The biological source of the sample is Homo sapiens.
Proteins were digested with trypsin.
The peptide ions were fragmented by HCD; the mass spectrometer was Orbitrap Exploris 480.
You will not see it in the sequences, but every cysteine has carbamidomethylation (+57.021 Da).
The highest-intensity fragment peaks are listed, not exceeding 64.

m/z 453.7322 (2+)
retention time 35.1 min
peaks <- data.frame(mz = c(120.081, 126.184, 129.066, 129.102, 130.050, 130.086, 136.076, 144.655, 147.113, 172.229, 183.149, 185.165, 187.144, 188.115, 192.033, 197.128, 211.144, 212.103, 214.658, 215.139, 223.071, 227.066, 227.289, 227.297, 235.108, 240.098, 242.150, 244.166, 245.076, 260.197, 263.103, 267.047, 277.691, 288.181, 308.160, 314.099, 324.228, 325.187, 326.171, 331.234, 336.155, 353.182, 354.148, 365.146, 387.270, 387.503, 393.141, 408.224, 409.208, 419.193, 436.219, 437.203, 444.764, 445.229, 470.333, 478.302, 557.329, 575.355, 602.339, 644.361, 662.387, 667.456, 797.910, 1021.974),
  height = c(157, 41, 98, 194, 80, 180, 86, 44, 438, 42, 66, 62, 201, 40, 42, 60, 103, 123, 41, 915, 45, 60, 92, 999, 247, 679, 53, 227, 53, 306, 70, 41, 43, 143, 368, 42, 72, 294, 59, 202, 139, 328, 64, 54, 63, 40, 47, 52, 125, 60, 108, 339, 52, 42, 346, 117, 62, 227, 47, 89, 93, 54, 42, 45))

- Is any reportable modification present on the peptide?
  No reportable modification.

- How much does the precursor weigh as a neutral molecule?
  Evaluating 2 × (m/z − 1.00728) gives 905.450 Da.

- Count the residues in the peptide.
  Residues: 8.

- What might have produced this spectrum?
  EDSPFALK (0.99)

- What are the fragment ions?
  147.11 → y1 +K
260.20 → y2 +L
331.23 → y3 +A
478.30 → y4 +F
575.36 → y5 +P
288.18 → y5++
662.39 → y6 +S
245.08 → b2 +ED
129.10 → y1-H2O
130.09 → y1-NH3
227.07 → b2-H2O
314.10 → b3-H2O
120.08 → Imm-F

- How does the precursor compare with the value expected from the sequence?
  We calculate m/z 453.7320, so the error is +0.4 ppm.

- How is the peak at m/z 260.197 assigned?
  The peak at m/z 260.197 is the ion y2, which here means the last 2 residues (LK), charge 1+.